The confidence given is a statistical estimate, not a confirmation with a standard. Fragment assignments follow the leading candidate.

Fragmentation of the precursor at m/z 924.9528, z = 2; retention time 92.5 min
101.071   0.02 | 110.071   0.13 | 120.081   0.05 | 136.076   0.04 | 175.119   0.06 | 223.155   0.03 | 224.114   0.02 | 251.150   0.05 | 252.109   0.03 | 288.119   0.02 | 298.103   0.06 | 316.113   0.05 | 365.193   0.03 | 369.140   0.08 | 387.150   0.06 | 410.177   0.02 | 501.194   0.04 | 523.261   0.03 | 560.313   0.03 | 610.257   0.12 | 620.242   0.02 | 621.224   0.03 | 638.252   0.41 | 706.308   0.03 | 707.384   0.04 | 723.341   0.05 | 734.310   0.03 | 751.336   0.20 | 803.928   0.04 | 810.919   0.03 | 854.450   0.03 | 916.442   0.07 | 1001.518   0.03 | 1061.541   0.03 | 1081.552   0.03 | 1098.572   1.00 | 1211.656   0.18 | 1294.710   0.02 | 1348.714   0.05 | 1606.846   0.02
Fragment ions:
175.119  y1
560.313  y5
707.384  y6
854.450  y7
1001.518  y8
1098.572  y9
1211.656  y10
1348.714  y11
810.919  y14^2+
316.113  b3
387.150  b4
501.194  b5
638.252  b6
751.336  b7
1081.552  y9-NH3
298.103  b3-H2O
369.140  b4-H2O
620.242  b6-H2O
621.224  b6-NH3
734.310  b7-NH3
288.119  a3
610.257  a6
723.341  a7
916.442  prec-NH3^2+
223.155  int HL-CO
224.114  int NH-CO
251.150  int HL
252.109  int NH
365.193  int NHL
410.177  int SANH
110.071  immonium H
120.081  immonium F
Plausible peptides:
  [+42.0106]-ADSANHLPFFFGNITR (confidence 99%)
PTMs: acetylation on the N-terminus; Calculated monoisotopic mass: 1847.8955 Da; Intensity explained: 93%; Cleavages seen: 11 of 15; Precursor neutral mass: 1847.891 Da; Order taken from the database: A1-D2, G12-T15

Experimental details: Organism: Homo sapiens. The sample: material: saliva; clinical group: healthy; fraction: 7. Tandem mass spectra were obtained by HCD.